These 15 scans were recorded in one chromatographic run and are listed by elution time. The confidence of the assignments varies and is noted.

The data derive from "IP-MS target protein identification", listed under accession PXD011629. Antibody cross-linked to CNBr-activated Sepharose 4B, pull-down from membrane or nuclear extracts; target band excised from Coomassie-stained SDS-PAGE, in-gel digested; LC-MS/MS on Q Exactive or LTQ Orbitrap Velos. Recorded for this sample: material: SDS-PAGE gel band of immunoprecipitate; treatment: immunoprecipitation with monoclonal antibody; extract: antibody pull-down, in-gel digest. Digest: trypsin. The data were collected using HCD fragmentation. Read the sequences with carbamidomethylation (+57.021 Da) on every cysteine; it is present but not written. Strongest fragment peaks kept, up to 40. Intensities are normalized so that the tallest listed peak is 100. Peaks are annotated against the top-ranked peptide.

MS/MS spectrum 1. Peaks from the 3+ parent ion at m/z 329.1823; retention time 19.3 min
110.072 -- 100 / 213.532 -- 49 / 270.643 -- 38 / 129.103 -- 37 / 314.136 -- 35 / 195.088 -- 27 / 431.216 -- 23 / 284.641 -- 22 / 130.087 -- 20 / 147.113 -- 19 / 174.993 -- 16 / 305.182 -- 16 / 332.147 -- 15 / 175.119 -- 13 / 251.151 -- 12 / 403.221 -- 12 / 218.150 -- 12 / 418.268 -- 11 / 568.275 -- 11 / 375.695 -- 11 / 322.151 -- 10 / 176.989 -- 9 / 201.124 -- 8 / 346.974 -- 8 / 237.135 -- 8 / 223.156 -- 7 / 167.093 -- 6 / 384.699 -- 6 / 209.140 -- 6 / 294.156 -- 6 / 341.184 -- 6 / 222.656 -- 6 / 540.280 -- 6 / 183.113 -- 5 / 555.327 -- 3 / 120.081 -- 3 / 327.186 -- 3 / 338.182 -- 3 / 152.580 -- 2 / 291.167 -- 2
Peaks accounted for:
- 147.113: y_1 +K
- 218.150: y_2 +A
- 305.182: y_3 +S
- 418.268: y_4 +L
- 555.327: y_5 +H
- 195.088: b_2 +HG
- 332.147: b_3 +H
- 431.216: b_4 +V
- 568.275: b_5 +H
- 284.641: b_5++
- 341.184: b_6++ +L
- 384.699: b_7++ +S
- 129.103: y_1-H2O
- 130.087: y_1-NH3
- 201.124: y_2-NH3
- 314.136: b_3-H2O
- 375.695: b_7-H2O++
- 167.093: a_2
- 403.221: a_4
- 540.280: a_5
- 209.140: internal-HV-CO
- 223.156: internal-HL-CO
- 237.135: internal-HV
- 251.151: internal-HL
- 294.156: internal-GHV
- 338.182: internal-HLS
- 110.072: H immonium
Plausible peptides:
  HGHVHLSAK | very strong, 99%
Mods: none
Error: -0.3 ppm
Cleavages seen: 7 of 8

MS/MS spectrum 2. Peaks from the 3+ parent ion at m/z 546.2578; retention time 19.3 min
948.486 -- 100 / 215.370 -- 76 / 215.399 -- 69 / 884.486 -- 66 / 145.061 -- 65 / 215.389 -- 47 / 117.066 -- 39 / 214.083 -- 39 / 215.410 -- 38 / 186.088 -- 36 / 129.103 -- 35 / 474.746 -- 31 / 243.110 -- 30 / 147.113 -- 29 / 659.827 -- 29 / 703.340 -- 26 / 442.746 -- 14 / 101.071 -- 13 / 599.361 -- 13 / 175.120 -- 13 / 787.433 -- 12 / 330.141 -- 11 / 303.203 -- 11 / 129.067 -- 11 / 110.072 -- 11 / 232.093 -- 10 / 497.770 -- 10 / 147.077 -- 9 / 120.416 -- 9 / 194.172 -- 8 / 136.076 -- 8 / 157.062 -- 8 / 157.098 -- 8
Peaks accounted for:
- 147.113: y_1 +K
- 303.203: y_3 +GV
- 948.486: y_9
- 474.746: y_9++
- 659.827: y_13++
- 703.340: y_14++ +S
- 145.061: b_2 +SG
- 232.093: b_3 +S
- 129.103: y_1-H2O
- 787.433: y_8-CH4SO
- 884.486: y_9-CH4SO
- 442.746: y_9-CH4SO++
- 214.083: b_3-H2O
- 117.066: a_2
- 157.098: internal-GV
- 186.088: internal-GQ
- 243.110: internal-GGQ
- 330.141: internal-SGGQ
- 101.071: Q immonium
Plausible peptides:
  SGSSGGQQPSGM(+15.99)KEGVK | strong, 90%
Mods: oxidation on M12
Error: -0.4 ppm
Cleavages seen: 6 of 16

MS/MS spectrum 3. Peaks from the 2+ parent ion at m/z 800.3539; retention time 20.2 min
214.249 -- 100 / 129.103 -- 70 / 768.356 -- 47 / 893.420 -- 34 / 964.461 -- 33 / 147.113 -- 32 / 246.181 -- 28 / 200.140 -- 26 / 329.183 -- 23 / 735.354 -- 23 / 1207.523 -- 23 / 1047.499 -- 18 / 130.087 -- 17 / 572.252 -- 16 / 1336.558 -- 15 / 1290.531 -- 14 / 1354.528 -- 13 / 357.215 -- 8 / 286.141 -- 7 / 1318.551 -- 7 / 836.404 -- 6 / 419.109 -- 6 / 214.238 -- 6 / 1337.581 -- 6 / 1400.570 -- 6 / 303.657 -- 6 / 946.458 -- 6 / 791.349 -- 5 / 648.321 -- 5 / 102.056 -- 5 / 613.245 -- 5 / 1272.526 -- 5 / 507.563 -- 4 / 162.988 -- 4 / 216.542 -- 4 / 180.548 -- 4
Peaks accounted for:
- 147.113: y_1 +K
- 246.181: y_2 +V
- 648.321: y_6
- 735.354: y_7 +S
- 836.404: y_8 +T
- 893.420: y_9 +G
- 964.461: y_10 +A
- 1400.570: y_13 +ECM(+15.99)
- 200.140: b_2 +AK
- 329.183: b_3 +E
- 613.245: b_12++
- 1354.528: b_13 +E
- 129.103: y_1-H2O
- 130.087: y_1-NH3
- 357.215: y_3-H2O
- 946.458: y_10-H2O
- 1047.499: y_11-CH4SO
- 1207.523: y_12-CH4SO
- 572.252: b_5-CH4SO
- 1290.531: b_13-CH4SO
- 768.356: precursor-CH4SO++
- 791.349: precursor-H2O++
- 102.056: E immonium
Plausible peptides:
  AKECM(+15.99)AGTSGSEEVK | very strong, 99%
Mods: oxidation on M5
Error: +1.0 ppm
Cleavages seen: 10 of 14

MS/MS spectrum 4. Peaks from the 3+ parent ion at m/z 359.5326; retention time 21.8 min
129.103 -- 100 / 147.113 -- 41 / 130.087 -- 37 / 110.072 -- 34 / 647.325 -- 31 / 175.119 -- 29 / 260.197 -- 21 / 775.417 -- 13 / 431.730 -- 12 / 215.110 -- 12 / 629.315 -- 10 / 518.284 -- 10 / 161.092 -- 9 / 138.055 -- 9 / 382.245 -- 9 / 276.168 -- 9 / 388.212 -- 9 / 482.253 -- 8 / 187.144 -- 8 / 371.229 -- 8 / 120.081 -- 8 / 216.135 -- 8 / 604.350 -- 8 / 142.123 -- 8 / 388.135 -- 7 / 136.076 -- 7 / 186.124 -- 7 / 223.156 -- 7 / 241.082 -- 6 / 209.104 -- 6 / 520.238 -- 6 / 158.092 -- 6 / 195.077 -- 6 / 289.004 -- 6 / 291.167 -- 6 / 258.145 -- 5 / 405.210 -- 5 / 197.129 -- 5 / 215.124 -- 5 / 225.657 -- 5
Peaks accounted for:
- 147.113: y_1 +K
- 260.197: y_2 +L
- 518.284: y_4 +EE
- 647.325: y_5 +E
- 775.417: y_6 +K
- 388.212: y_6++
- 431.730: y_7++ +S
- 482.253: y_8++ +T
- 129.103: y_1-H2O
- 130.087: y_1-NH3
- 371.229: y_3-H2O
- 629.315: y_5-H2O
- 197.129: b_2-H2O
- 187.144: a_2
- 388.135: internal-EEE
Plausible peptides:
  LTSKEEELK | very strong, 99%
Mods: none
Error: -0.1 ppm
Cleavages seen: 7 of 8

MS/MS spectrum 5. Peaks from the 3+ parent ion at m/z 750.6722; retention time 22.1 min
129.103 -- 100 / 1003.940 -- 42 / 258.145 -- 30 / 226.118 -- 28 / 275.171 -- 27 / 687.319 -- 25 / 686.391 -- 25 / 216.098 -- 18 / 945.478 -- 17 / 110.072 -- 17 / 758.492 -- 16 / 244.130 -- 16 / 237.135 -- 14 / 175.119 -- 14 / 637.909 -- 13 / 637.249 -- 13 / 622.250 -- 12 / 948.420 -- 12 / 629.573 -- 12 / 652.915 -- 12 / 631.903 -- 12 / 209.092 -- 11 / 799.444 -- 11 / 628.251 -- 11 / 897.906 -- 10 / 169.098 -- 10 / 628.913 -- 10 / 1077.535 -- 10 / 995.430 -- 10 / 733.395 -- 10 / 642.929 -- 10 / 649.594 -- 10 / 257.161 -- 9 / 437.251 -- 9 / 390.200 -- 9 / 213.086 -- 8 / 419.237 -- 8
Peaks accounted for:
- 275.171: y_2 +QK
- 390.200: y_3 +D
- 948.420: y_8
- 897.906: y_16++
- 1003.940: y_18++ +PD
- 244.130: b_2 +KD
- 129.103: y_1-H2O
- 257.161: y_2-H2O
- 258.145: y_2-NH3
- 995.430: y_18-NH3++
- 226.118: b_2-H2O
Plausible peptides:
  KDPDSSATNEEKDLNSEDQK | strong, 90%
Mods: none
Error: +0.7 ppm
Cleavages seen: 5 of 19

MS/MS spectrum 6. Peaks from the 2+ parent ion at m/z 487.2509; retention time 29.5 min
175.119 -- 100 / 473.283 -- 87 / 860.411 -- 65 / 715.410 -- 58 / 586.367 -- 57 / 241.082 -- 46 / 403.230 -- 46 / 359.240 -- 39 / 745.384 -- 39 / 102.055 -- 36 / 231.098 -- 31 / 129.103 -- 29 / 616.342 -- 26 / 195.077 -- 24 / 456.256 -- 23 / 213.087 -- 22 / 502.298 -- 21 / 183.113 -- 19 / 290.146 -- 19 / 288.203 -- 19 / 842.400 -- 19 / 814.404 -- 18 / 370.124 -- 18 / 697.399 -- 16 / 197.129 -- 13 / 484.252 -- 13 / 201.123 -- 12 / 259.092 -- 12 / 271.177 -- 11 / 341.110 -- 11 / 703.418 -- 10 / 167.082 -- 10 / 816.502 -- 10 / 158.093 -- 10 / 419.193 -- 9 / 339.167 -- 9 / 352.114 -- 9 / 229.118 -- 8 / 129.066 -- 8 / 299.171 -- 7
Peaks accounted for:
- 175.119: y_1 +R
- 288.203: y_2 +I
- 359.240: y_3 +A
- 473.283: y_4 +N
- 586.367: y_5 +L
- 715.410: y_6 +E
- 259.092: b_2 +EE
- 158.093: y_1-NH3
- 271.177: y_2-NH3
- 456.256: y_4-NH3
- 697.399: y_6-H2O
- 241.082: b_2-H2O
- 370.124: b_3-H2O
- 102.055: a_1
- 231.098: a_2
- 299.171: internal-LNA
Plausible peptides:
  EEELNAIR | very strong, 99%
Mods: none
Error: -0.4 ppm
Cleavages seen: 6 of 7

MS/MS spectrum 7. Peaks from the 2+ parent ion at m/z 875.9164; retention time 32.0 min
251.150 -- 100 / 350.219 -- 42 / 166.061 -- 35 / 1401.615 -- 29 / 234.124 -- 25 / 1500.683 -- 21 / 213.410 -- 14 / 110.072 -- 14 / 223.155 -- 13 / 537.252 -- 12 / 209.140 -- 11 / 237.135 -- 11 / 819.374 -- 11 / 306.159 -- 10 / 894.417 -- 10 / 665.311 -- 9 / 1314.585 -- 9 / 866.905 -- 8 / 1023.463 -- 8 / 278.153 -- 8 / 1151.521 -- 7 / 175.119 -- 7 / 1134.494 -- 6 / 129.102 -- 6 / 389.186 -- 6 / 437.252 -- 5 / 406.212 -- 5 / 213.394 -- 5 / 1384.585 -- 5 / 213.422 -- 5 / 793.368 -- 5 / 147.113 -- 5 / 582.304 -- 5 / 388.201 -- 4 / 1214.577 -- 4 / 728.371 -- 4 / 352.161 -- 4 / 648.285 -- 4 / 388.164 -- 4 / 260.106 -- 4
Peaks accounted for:
- 147.113: y_1 +K
- 278.153: y_2 +M
- 406.212: y_3 +Q
- 537.252: y_4 +M
- 665.311: y_5 +Q
- 793.368: y_6 +Q
- 894.417: y_7 +T
- 1023.463: y_8 +E
- 1151.521: y_9 +Q
- 1314.585: y_10 +Y
- 1401.615: y_11 +S
- 1500.683: y_12 +V
- 819.374: y_13++ +H
- 251.150: b_2 +IH
- 350.219: b_3 +V
- 437.252: b_4 +S
- 728.371: b_6 +YQ
- 1214.577: b_10
- 129.102: y_1-H2O
- 388.201: y_3-H2O
- 389.186: y_3-NH3
- 648.285: y_5-NH3
- 1134.494: y_9-NH3
- 1384.585: y_11-NH3
- 582.304: b_5-H2O
- 223.155: a_2
- 866.905: precursor-H2O++
- 209.140: internal-HV-CO
- 237.135: internal-HV
- 260.106: internal-QM
- 388.164: internal-QQM
- 110.072: H immonium
Plausible peptides:
  IHVSYQETQQMQMK | very strong, 99%
Mods: none
Error: +0.2 ppm
Cleavages seen: 13 of 13

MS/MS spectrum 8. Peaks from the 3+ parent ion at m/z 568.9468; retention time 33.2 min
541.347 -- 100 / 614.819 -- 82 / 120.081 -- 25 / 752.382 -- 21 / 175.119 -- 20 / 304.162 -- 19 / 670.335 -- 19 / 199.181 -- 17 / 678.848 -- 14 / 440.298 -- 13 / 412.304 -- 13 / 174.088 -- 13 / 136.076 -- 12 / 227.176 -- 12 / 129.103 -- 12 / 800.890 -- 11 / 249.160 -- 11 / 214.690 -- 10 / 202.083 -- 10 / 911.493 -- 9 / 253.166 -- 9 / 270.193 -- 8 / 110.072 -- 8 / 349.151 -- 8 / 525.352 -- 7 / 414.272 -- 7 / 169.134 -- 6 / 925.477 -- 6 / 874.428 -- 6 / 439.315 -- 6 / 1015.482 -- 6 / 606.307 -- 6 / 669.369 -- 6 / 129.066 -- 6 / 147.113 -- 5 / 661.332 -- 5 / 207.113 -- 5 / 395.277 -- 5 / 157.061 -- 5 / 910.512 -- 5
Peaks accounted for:
- 175.119: y_1 +R
- 304.162: y_2 +E
- 614.819: y_10++
- 678.848: y_11++ +Q
- 752.382: y_12++ +F
- 202.083: b_2 +NS
- 349.151: b_3 +F
- 1015.482: y_8-NH3
- 606.307: y_10-NH3++
- 670.335: y_11-NH3++
- 174.088: a_2
- 270.193: internal-LR
- 120.081: F immonium
Plausible peptides:
  NSFQPVNSLREEER | strong, 90%
Mods: none
Error: -2.4 ppm
Cleavages seen: 5 of 13

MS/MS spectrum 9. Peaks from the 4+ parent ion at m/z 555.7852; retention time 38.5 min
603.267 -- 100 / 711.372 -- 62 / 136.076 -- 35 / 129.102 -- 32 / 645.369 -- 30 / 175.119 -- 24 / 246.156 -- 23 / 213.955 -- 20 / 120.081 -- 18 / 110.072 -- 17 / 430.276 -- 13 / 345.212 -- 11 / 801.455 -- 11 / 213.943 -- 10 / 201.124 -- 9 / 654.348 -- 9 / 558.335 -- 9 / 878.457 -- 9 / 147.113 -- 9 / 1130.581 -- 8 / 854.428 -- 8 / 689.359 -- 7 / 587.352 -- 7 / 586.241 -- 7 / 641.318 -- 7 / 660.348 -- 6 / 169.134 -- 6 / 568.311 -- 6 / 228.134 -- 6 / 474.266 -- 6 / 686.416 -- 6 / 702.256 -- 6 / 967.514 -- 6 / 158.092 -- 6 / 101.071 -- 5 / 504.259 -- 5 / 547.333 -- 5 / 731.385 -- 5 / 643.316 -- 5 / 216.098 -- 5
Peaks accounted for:
- 175.119: y_1 +R
- 603.267: y_5
- 568.311: b_4
- 654.348: b_10++
- 711.372: b_11++ +N
- 158.092: y_1-NH3
- 586.241: y_5-NH3
- 228.134: internal-IN
- 136.076: Y immonium
Plausible peptides:
  KYYINVCRPLNPVPGCNR | strong, 90%
Mods: only the fixed ones
Error: +1.1 ppm
Cleavages seen: 5 of 17
Likely also present: SM(+15.99)FAGVPTMR [z=2] - y_4 504.259, y_6 660.348, y_7 731.385, y_8 878.457

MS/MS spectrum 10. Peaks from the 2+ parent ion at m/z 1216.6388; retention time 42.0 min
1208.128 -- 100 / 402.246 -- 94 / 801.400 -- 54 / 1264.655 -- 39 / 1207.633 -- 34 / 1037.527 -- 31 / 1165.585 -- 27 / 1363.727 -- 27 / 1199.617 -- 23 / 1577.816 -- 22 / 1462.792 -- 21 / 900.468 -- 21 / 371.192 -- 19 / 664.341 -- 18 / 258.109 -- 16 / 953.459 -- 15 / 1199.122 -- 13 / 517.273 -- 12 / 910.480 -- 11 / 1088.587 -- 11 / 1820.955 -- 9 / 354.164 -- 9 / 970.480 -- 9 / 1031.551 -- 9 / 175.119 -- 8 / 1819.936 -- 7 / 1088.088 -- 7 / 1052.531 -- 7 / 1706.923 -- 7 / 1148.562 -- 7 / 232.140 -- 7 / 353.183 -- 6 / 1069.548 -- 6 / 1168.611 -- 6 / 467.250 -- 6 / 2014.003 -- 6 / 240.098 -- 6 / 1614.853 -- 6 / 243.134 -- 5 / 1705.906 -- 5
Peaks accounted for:
- 175.119: y_1 +R
- 232.140: y_2 +G
- 402.246: y_4 +GL
- 517.273: y_5 +D
- 664.341: y_6 +F
- 801.400: y_7 +H
- 900.468: y_8 +V
- 1037.527: y_9 +H
- 1165.585: y_10 +Q
- 1264.655: y_11 +V
- 1363.727: y_12 +V
- 1462.792: y_13 +V
- 1577.816: y_14 +D
- 1705.906: y_15 +K
- 910.480: y_16++ +N
- 1031.551: y_18++ +LE
- 1088.088: y_19++ +I
- 258.109: b_2 +QE
- 371.192: b_3 +I
- 970.480: b_8
- 1069.548: b_9 +V
- 1168.611: b_10 +V
- 1148.562: y_10-NH3
- 240.098: b_2-H2O
- 353.183: b_3-H2O
- 354.164: b_3-NH3
- 467.250: b_4-NH3
- 953.459: b_8-NH3
- 1052.531: b_9-NH3
- 1614.853: b_14-NH3
- 2014.003: b_17-NH3
- 1207.633: precursor-H2O++
- 1208.128: precursor-NH3++
- 243.134: internal-EI
- 1088.587: y_19++ iso1
- 1706.923: y_15 iso1
Plausible peptides:
  QEILENKDVVVQHVHFDGLGR | very strong, 99%
Mods: none
Error: +0.9 ppm
Cleavages seen: 17 of 20

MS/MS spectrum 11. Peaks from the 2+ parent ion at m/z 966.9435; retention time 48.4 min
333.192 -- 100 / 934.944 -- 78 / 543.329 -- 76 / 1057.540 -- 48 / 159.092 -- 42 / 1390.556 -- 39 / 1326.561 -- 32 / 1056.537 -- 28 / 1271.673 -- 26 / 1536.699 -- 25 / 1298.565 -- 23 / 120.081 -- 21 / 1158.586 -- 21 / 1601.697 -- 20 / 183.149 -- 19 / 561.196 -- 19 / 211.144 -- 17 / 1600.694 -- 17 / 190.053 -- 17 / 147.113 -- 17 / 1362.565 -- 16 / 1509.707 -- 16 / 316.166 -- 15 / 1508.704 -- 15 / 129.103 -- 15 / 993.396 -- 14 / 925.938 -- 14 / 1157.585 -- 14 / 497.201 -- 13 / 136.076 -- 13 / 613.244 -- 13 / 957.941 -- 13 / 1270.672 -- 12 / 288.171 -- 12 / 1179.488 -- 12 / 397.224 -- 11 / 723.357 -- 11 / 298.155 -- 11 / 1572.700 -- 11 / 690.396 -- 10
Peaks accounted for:
- 147.113: y_1 +K
- 333.192: y_2 +W
- 543.329: y_4 +PI
- 690.396: y_5 +F
- 993.396: b_9
- 497.201: b_9++
- 1390.556: b_12 +YSF
- 1600.694: b_14 +PI
- 129.103: y_1-H2O
- 316.166: y_2-NH3
- 1179.488: b_11-CH4SO
- 613.244: b_11-H2O++
- 1326.561: b_12-CH4SO
- 1536.699: b_14-CH4SO
- 1362.565: a_12
- 1572.700: a_14
- 934.944: precursor-CH4SO++
- 957.941: precursor-H2O++
- 183.149: internal-PI-CO
- 211.144: internal-PI
- 397.224: internal-PIW
- 120.081: F immonium
- 136.076: Y immonium
- 159.092: W immonium
- 1601.697: b_14 iso1
Plausible peptides:
  ETDRGM(+15.99)SAEYSFPIWK | strong, 90%
Mods: oxidation on M6
Error: +0.0 ppm
Cleavages seen: 5 of 15

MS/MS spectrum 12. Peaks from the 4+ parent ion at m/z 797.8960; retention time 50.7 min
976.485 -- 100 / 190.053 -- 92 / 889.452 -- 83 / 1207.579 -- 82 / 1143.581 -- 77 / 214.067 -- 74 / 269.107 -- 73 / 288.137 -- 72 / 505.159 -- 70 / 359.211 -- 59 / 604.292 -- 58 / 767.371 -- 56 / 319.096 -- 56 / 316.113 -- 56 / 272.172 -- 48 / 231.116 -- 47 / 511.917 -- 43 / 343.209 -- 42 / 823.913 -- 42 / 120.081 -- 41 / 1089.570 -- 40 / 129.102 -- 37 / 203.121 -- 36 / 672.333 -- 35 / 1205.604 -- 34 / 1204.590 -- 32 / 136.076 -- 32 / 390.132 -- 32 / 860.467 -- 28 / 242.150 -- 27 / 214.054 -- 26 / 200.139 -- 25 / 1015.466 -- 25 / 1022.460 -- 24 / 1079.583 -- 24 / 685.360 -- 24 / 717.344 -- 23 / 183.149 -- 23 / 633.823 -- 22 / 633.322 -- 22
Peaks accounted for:
- 672.333: y_5
- 1015.466: y_8 +DDI
- 269.107: b_2 +MH
- 767.371: b_14++
- 511.917: b_14+++
- 823.913: b_15++ +L
- 129.102: y_1-H2O
- 120.081: F immonium
- 136.076: Y immonium
Plausible peptides:
  MHAAYIRPGGVHQDLPLGLM(+15.99)DDIYQFSK | weak, 60%
  other | weak, 40%

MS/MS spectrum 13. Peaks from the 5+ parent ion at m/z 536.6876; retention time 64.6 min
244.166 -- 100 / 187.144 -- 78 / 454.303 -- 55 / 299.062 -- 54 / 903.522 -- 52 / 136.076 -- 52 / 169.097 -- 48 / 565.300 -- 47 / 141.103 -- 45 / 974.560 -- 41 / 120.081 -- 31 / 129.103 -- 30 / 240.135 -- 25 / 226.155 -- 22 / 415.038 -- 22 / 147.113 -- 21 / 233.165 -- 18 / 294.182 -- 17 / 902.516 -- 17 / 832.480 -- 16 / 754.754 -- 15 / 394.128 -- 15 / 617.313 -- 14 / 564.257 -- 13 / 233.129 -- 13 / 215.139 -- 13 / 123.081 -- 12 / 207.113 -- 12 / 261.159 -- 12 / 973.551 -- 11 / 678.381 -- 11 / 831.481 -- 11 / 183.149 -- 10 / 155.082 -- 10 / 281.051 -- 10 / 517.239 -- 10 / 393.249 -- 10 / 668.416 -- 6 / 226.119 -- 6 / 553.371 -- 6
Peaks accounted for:
- 147.113: y_1 +K
- 244.166: y_2 +P
- 454.303: y_4 +PL
- 553.371: y_5 +V
- 215.139: b_2 +TI
- 129.103: y_1-H2O
- 226.155: y_2-H2O
- 294.182: b_3-H2O
- 187.144: a_2
- 226.119: internal-GPA
- 240.135: internal-PAA
- 517.239: internal-PAAYN
- 120.081: F immonium
- 136.076: Y immonium
Plausible peptides:
  TIPYSDKLFEM(+15.99)VLGPAAYNVPLPK | weak, 60%
  other | weak, 40%

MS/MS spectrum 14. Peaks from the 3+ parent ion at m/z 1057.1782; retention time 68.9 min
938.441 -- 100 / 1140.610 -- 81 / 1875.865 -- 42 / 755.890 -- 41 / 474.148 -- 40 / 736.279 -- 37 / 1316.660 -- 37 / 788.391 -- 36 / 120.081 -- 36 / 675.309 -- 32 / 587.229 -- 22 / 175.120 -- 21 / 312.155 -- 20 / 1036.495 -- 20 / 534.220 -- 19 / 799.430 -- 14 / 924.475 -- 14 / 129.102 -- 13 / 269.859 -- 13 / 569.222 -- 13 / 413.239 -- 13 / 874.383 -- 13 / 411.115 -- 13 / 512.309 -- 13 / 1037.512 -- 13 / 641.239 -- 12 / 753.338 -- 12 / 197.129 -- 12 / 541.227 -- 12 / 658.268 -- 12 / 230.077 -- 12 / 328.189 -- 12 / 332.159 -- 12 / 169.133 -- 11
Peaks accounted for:
- 675.309: y_5
- 788.391: y_6 +I
- 1140.610: y_10
- 1875.865: y_17
- 938.441: y_17++
- 1036.495: y_19++ +PV
- 474.148: b_4
- 587.229: b_5 +I
- 658.268: b_6 +A
- 1316.660: b_25++
- 129.102: y_1-H2O
- 569.222: b_5-H2O
- 641.239: b_6-NH3
- 753.338: b_7-H2O
- 169.133: internal-VP-CO
- 197.129: internal-VP
- 230.077: internal-DN
- 312.155: internal-DVP
- 328.189: internal-IDV
- 332.159: internal-PSF
- 413.239: internal-AIID
- 534.220: internal-PSFSD
- 120.081: F immonium
Plausible peptides:
  EDDNIAIIDVPVPSFSDSDPAAIIHDFEK | strong, 90%
Mods: none
Error: -0.4 ppm
Cleavages seen: 9 of 28

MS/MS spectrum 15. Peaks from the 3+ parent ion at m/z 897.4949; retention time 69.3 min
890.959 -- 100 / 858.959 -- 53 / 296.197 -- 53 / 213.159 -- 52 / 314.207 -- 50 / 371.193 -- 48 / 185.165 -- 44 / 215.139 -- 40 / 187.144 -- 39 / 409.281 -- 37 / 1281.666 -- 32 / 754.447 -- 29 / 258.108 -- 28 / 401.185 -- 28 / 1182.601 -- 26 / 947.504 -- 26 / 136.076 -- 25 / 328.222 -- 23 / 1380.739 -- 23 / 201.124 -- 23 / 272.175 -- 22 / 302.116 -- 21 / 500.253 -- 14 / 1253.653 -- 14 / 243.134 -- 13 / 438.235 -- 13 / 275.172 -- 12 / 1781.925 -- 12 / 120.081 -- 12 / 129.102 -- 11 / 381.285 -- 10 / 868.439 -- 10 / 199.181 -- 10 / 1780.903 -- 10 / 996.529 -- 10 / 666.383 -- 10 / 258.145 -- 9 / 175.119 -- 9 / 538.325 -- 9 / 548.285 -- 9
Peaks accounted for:
- 275.172: y_2 +QK
- 438.235: y_3 +Y
- 868.439: y_7
- 996.529: y_8 +K
- 1182.601: y_10 +AD
- 1281.666: y_11 +V
- 1380.739: y_12 +V
- 1780.903: y_16
- 890.959: y_16++
- 947.504: y_17++ +I
- 213.159: b_2 +VL
- 314.207: b_3 +T
- 129.102: y_1-H2O
- 258.145: y_2-NH3
- 858.959: y_16-CH4SO++
- 296.197: b_3-H2O
- 409.281: b_4-H2O
- 185.165: a_2
- 187.144: internal-LT-CO
- 215.139: internal-LT
- 243.134: internal-LE
- 258.108: internal-EQ
- 302.116: internal-PGM(+15.99)
- 328.222: internal-LTI
- 371.193: internal-LEQ
- 401.185: internal-PGM(+15.99)V
- 500.253: internal-PGM(+15.99)VV
- 136.076: Y immonium
Plausible peptides:
  VLTILEQIPGM(+15.99)VVVADKTSELYQK | strong, 90%
Mods: oxidation on M11
Error: +0.6 ppm
Cleavages seen: 11 of 23